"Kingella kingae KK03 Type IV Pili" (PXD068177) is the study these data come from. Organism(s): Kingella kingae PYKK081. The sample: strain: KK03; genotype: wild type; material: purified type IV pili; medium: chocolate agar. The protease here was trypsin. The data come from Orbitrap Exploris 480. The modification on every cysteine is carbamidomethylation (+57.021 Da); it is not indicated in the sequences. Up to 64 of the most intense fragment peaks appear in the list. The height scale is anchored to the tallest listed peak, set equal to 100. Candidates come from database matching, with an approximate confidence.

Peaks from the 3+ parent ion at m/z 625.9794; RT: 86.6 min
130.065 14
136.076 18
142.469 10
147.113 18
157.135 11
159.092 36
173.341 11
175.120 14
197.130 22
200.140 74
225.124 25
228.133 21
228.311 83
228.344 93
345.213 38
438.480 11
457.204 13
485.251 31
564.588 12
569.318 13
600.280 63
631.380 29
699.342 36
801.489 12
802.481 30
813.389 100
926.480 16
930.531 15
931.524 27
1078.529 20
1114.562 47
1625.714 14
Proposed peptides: {"NLGSGYGISTLNVDFYR": 0.99}
Matched intensity: 43%
Bond coverage: 8 of 16
Taxon: Kingella kingae
Precursor neutral mass: 1874.916 Da
Marked peaks: {"Imm-Y": 136.08, "y(1)": 175.12, "a(2)": 200.14, "b(2)": 228.13, "y(3)": 485.25, "y(4)": 600.28, "y(5)": 699.34, "y(6)": 813.39, "y(7)": 926.48, "y(9)": 1114.56}